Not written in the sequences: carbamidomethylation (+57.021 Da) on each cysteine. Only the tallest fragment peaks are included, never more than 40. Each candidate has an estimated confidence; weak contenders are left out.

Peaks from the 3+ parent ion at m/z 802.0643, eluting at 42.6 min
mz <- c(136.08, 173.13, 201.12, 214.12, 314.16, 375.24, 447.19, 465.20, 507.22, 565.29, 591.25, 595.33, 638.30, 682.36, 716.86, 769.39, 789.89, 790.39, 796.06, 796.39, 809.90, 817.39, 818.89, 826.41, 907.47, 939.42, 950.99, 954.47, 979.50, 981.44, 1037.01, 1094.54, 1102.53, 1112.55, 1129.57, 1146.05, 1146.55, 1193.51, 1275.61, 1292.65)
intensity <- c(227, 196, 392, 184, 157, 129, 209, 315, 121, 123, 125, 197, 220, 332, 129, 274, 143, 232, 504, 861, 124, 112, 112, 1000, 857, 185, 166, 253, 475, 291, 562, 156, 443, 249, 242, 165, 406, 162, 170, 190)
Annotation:
375.24,y3
595.33,y5
682.36,y6
769.39,y7
826.41,y8
954.47,y9
1112.55,y11
1275.61,y12
638.30,y12^2+
907.47,y17^2+
950.99,y18^2+
979.50,y19^2+
1037.01,y20^2+
1102.53,y21^2+
1146.05,y22^2+
201.12,b2
447.19,b4
591.25,b6
1129.57,b11
565.29,b11^2+
1292.65,b12
789.89,b15^2+
1094.54,y11-18
314.16,b3-18
809.90,b16-17^2+
173.13,a2
796.06,precursor-18^3+
796.39,precursor-17^3+
136.08,imm. Y
790.39,b15^2+ 13C
1146.55,y22^2+ 13C
Proposed peptide: LSMDGSPTRIAYGTQGSSGYSLR (confidence 99%)
Calculated monoisotopic mass: 2403.1489 Da | Error: +9.2 ppm | Share of listed intensity explained: 86% | Bonds covered: 14 of 22 | Protein match: Plasma kallikrein (KLKB1, P03952) | Protein positions: 351-373

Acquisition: Origin (species): Homo sapiens. The enzyme used for digestion was trypsin. The experiment used HCD for fragmentation.